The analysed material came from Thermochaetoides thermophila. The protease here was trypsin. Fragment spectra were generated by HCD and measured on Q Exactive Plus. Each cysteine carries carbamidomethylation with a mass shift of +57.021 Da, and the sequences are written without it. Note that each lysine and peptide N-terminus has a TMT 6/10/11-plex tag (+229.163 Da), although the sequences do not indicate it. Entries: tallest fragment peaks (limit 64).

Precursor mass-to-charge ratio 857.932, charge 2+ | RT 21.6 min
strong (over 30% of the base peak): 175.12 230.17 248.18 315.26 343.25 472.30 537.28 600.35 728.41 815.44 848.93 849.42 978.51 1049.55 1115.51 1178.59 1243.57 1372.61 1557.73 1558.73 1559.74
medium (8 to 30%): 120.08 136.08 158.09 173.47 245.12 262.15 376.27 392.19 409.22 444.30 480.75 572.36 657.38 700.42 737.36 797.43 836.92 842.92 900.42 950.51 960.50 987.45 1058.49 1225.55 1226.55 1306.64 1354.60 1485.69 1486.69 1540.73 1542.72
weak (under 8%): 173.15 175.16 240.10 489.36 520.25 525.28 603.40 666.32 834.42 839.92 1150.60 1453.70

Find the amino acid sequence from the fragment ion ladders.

Given a precursor m/z of 857.932 and a charge of 2+, the neutral mass equals 1713.849 Da.

Here is the y series, read from the C-terminus and starting from water plus a proton (19.018):
y1 175.12: +156.10 = R
y2 262.15: +87.03 = S
y3 409.22: +147.07 = F
y4 537.28: +128.06 = Q
y5 666.32: +129.04 = E
y6 737.36: +71.04 = A
y7 900.42: +163.06 = Y
y8 987.45: +87.03 = S
y9 1058.49: +71.04 = A
y10 1115.51: +57.02 = G
y11 1243.57: +128.06 = Q
y12 1372.61: +129.04 = possibly E
From the last y ion to the whole peptide (MH+): 342.25 = L/I with the terminal +229.16

From the N-terminus, the b series, with one proton (1.007) as its origin:
b1 343.25: +342.24 = L/I with the terminal +229.16
b2 472.30: +129.05 = possibly E
b3 600.35: +128.05 = Q
b4 657.38: +57.03 = G
b5 728.41: +71.03 = A
b6 815.44: +87.03 = S
b7 978.51: +163.07 = Y
b8 1049.55: +71.04 = A
b9 1178.59: +129.04 = E
b10 1306.64: +128.05 = Q
b11 1453.70: +147.06 = F
What is left from the last b ion to MH+ less water: 243.15 = tentatively R + S, order unknown

That gives L(129.05 Da)QGASYAEQFSR; these steps do not settle the rest. L stands for leucine or isoleucine, which have the same mass.

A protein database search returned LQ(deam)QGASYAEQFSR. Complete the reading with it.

- Q(deam): calculated 129.043, observed 129.05
The whole peptide comes to 1713.853 Da, against 1713.849 measured.

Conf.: 99%
Fragment assignments:
120.08  Imm-F
136.08  Imm-Y
158.09  y(1)-NH3+
175.12  y(1)+
230.17  cleaved tag
245.12  y(2)-NH3+
262.15  y(2)+
315.26  a(1)+
343.25  b(1)+
392.19  y(3)-NH3+
409.22  y(3)+
444.30  a(2)+
472.30  b(2)+
520.25  y(4)-NH3+
537.28  y(4)+
572.36  a(3)+
600.35  b(3)+
657.38  b(4)+
666.32  y(5)+
700.42  a(5)+
728.41  b(5)+
737.36  y(6)+
797.43  b(6)-H2O+
815.44  b(6)+
848.93  prec-H2O++
849.42  prec-NH3++
900.42  y(7)+
950.51  a(7)+
960.50  b(7)-H2O+
978.51  b(7)+
987.45  y(8)+
1049.55  b(8)+
1058.49  y(9)+
1115.51  y(10)+
1150.60  a(9)+
1178.59  b(9)+
1225.55  y(11)-H2O+
1226.55  y(11)-NH3+
1243.57  y(11)+
1306.64  b(10)+
1354.60  y(12)-H2O+
1372.61  y(12)+
1453.70  b(11)+